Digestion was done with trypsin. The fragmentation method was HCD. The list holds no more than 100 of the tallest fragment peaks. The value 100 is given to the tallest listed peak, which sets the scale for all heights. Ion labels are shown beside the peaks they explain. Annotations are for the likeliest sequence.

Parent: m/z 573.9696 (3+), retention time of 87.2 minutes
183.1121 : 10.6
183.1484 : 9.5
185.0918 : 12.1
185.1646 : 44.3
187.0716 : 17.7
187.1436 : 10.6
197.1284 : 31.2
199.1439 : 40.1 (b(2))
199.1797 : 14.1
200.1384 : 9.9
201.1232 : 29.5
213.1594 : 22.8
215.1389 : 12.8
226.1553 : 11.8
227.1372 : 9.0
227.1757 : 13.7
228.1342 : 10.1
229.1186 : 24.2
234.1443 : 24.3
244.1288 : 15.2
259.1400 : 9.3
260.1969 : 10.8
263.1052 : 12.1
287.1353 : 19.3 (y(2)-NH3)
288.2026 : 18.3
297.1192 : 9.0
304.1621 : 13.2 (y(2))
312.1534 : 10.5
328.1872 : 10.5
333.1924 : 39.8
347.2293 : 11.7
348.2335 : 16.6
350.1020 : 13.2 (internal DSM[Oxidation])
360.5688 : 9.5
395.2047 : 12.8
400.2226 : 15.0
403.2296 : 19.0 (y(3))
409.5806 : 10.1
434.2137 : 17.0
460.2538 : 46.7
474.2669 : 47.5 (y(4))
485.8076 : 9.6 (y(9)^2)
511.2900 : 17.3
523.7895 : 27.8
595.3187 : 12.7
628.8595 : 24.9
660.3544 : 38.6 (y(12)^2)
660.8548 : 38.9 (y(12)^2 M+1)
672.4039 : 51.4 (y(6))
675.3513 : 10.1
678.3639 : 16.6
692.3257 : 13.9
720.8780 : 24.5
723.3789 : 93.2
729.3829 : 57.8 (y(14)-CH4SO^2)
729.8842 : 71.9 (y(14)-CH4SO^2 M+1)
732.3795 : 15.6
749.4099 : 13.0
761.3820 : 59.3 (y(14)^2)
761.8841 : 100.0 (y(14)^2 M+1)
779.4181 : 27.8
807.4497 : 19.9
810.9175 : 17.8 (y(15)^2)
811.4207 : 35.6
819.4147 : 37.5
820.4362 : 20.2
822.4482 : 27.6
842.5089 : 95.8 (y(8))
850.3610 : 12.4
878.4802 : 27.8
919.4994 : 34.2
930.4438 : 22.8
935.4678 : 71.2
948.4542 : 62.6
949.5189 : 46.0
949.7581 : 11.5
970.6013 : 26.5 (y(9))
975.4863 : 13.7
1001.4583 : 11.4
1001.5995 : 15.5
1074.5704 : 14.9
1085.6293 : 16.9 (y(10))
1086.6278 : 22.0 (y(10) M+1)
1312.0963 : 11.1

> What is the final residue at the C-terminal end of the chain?
It is arginine (R).

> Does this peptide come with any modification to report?
Yes. To be listed: oxidation on M6.

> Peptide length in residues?
16 residues.

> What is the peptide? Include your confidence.
1. VVSDSM[Oxidation]DKGIVVAVER	high, 99%

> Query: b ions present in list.
b2.